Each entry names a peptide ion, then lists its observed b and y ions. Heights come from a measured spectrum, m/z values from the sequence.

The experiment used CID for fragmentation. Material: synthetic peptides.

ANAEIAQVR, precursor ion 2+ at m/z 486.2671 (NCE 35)
175.119[6] "y1"
186.087[29] "b2"
257.124[16] "b3"
274.187[19] "y2"
386.167[26] "b4"
393.727[10] "y7++"
402.246[29] "y3"
450.749[6] "y8++"
473.283[100] "y4"
499.251[23] "b5"
570.288[13] "b6"
586.367[61] "y5"
698.347[10] "b7"
715.410[39] "y6"
786.447[52] "y7"
797.415[13] "b8"

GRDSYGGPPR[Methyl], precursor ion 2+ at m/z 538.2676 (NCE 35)
189.135[11] "y1"
214.130[19] "b2"
249.145[1] "y5++"
286.187[5] "y2"
290.130[1] "b5++"
329.157[53] "b3"
330.677[2] "y6++"
347.151[4] "b7++"
374.193[2] "y7++"
383.240[34] "y3"
395.678[10] "b8++"
416.189[9] "b4"
431.706[2] "y8++"
440.262[28] "y4"
444.204[14] "b9++"
497.283[100] "y5"
509.757[10] "y9++"
579.252[10] "b5"
636.274[15] "b6"
660.346[37] "y6"
693.295[87] "b7"
747.378[97] "y7"
790.348[21] "b8"
862.405[79] "y8"
887.401[33] "b9"

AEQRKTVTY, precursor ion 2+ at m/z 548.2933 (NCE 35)
182.081[9] "y1"
201.087[10] "b2"
283.129[28] "y2"
329.146[1] "b3"
357.698[6] "b6++"
382.197[3] "y3"
384.224[3] "y6++"
407.233[13] "b7++"
448.253[100] "y7++"
457.756[35] "b8++"
485.247[5] "b4"
512.775[4] "y8++"
611.340[3] "y5"
613.342[20] "b5"
714.389[21] "b6"
767.441[3] "y6"
813.458[35] "b7"
895.500[3] "y7"
914.505[5] "b8"

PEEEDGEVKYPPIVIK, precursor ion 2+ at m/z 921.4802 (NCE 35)
260.197[2] "y2"
356.145[13] "b3"
359.265[7] "y3"
472.349[2] "y4"
485.188[14] "b4"
528.844[2] "y9++"
569.402[5] "y5"
593.366[2] "y10++"
600.215[39] "b5"
621.876[8] "y11++"
637.283[2] "b11++"
657.236[4] "b6"
666.455[100] "y6"
679.390[7] "y12++"
685.809[2] "b12++"
742.351[7] "b13++"
743.911[11] "y13++"
786.279[22] "b7"
791.885[24] "b14++"
808.432[32] "y14++"
829.518[51] "y7"
848.427[27] "b15++"
872.954[9] "y15++"
885.347[50] "b8"
957.613[40] "y8"
1013.442[20] "b9"
1056.682[43] "y9"
1176.505[66] "b10"
1185.724[5] "y10"
1242.746[65] "y11"
1273.558[6] "b11"
1357.773[17] "y12"
1370.611[2] "b12"
1483.695[21] "b13"
1486.815[4] "y13"
1582.764[23] "b14"
1615.858[4] "y14"
1695.848[10] "b15"

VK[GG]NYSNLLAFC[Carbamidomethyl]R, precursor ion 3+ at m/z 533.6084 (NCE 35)
277.131[2] "y4++"
333.673[16] "y5++"
335.150[7] "y2"
342.214[3] "b2"
390.215[6] "y6++"
410.701[5] "b6++"
447.237[2] "y7++"
467.243[53] "b7++"
482.218[59] "y3"
490.753[1] "y8++"
523.785[46] "b8++"
553.255[100] "y4"
559.304[47] "b9++"
619.320[4] "b4"
632.838[3] "b10++"
666.339[35] "y5"
706.352[3] "b5"
712.853[3] "b11++"
779.423[2] "y6"
820.395[10] "b6"
933.479[16] "b7"

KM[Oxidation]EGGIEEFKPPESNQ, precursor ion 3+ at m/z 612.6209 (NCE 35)
261.119[1] "y2"
276.138[2] "b2"
348.151[1] "y3"
381.179[2] "b7++"
445.700[3] "b8++"
473.735[2] "y8++"
519.223[7] "b5"
538.256[3] "y9++"
574.247[3] "y5"
583.282[31] "b10++"
631.808[1] "b11++"
632.307[11] "b6"
671.299[18] "y6"
680.334[2] "b12++"
687.830[1] "y12++"
716.341[2] "y13++"
744.856[11] "b13++"
761.350[6] "b7"
780.862[34] "y14++"
788.372[17] "b14++"
799.394[4] "y7"
845.393[100] "b15++"
854.380[8] "y15++"
890.392[4] "b8"
946.463[2] "y8"
1037.461[8] "b9"

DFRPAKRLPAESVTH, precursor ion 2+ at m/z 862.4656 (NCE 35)
419.204[1] "b3"
641.357[4] "b11++"
731.418[2] "y13++"
734.407[2] "b13++"
740.357[2] "y7"
784.931[5] "b14++"
804.952[100] "y14++"
853.441[6] "y8"
1305.727[6] "y12"

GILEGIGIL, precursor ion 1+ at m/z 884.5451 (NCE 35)
413.239[1] "b4"
415.292[1] "y4"
470.261[6] "b5"
472.313[4] "y5"
583.345[24] "b6"
601.356[6] "y6"
640.366[20] "b7"
714.440[6] "y7"
753.451[100] "b8"

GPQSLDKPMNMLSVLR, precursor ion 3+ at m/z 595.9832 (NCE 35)
283.140[3] "b3"
288.203[3] "y2"
294.197[1] "y5++"
359.718[2] "y6++"
370.172[4] "b4"
387.271[8] "y3"
416.739[2] "y7++"
474.303[58] "y4"
477.739[2] "b9++"
482.259[2] "y8++"
483.256[13] "b5"
530.786[12] "y9++"
534.761[7] "b10++"
587.388[44] "y5"
600.281[2] "b11++"
652.347[77] "y11++"
656.823[14] "b12++"
700.339[7] "b13++"
708.889[34] "y12++"
718.428[11] "y6"
726.378[6] "b7"
749.873[2] "b14++"
752.405[100] "y13++"
806.415[2] "b15++"
816.434[25] "y14++"
832.471[7] "y7"
954.471[4] "b9"
963.511[2] "y8"
1060.564[5] "y9"
1068.514[2] "b10"
1199.555[1] "b11"

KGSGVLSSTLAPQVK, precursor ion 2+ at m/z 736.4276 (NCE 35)
246.181[6] "y2"
273.156[3] "b3"
330.177[1] "b4"
358.701[2] "b8++"
374.240[3] "y3"
409.224[1] "b9++"
429.246[10] "b5"
465.766[2] "y9++"
471.293[88] "y4"
501.285[8] "b11++"
542.330[40] "y5"
549.811[3] "b12++"
613.841[4] "b13++"
629.362[11] "b7"
655.414[10] "y6"
663.375[11] "b14++"
672.380[8] "y14++"
716.394[9] "b8"
756.461[12] "y7"
817.441[6] "b9"
843.493[22] "y8"
930.525[68] "y9"
1001.563[100] "b11"
1043.609[48] "y10"
1098.615[3] "b12"
1142.678[3] "y11"
1199.699[5] "y12"
1226.674[18] "b13"
1286.731[5] "y13"
1325.742[17] "b14"
1343.753[21] "y14"

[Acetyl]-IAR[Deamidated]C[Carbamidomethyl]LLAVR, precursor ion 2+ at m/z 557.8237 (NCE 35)
175.119[31] "y1"
227.139[7] "b2"
229.658[4] "y4++"
274.187[60] "y2"
329.173[2] "b5++"
345.224[89] "y3"
384.224[8] "b3"
444.758[26] "y7++"
458.309[29] "y4"
480.276[100] "y8++"
544.255[10] "b4"
571.393[18] "y5"
657.339[18] "b5"
731.423[44] "y6"
770.423[57] "b6"
841.460[59] "b7"
888.508[3] "y7"
940.528[85] "b8"
959.545[5] "y8"